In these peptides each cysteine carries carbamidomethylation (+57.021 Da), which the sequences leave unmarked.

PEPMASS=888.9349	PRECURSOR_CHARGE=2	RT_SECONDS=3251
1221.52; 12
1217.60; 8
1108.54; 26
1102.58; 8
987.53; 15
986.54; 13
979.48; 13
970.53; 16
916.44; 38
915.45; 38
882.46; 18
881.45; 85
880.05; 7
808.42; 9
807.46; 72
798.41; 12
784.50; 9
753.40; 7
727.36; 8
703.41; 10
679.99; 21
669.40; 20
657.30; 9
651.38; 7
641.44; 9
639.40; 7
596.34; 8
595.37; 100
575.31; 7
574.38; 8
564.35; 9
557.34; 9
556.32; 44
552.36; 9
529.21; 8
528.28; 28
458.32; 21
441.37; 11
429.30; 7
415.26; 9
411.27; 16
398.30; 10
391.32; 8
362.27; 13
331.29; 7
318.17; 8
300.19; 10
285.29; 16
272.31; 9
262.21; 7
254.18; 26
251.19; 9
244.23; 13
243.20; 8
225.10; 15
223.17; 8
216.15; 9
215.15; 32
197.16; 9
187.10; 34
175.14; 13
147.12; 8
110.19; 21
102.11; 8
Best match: ASIFHIEGDPDHPVSR
Estimated probability: 99%
Other candidates: none
Modifications: none | Molecular formula: C78H117N23O25 | Precursor mass error: -2.2 ppm | Bond coverage: 10 of 15 | Precursor neutral mass: 1775.855 Da | Stretches of unproven order: A1-I3, G8-D9, P10-D11, P13-V14
Annotation:
| m/z | ion |
|---|---|
| 110.19 | immonium H |
| 175.14 | y(1) |
| 244.23 | a(3) |
| 254.18 | b(3)-H2O |
| 262.21 | y(2) |
| 272.31 | b(3) |
| 391.32 | a(4) |
| 441.37 | y(4)-NH3 |
| 458.32 | y(4) |
| 528.28 | a(5) |
| 556.32 | b(5) |
| 557.34 | b(5) isotope |
| 595.37 | y(5) |
| 596.34 | y(5) isotope |
| 641.44 | a(6) |
| 651.38 | b(6)-H2O |
| 669.40 | b(6) |
| 679.99 | y(12)++ |
| 753.40 | y(13)++ |
| 798.41 | b(7) |
| 807.46 | y(7) |
| 808.42 | y(7) isotope |
| 880.05 | p-H2O++ |
| 970.53 | b(9) |
| 979.48 | y(9) |
| 1108.54 | y(10) |
| 1221.52 | y(11) |

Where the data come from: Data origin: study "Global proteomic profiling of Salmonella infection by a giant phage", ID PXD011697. The sample under study is from Salmonella phage SPN3US. The protease here was trypsin. The spectra were recorded on Orbitrap Fusion Lumos. Fragments were measured at unit resolution, so match them within 0.5 m/z.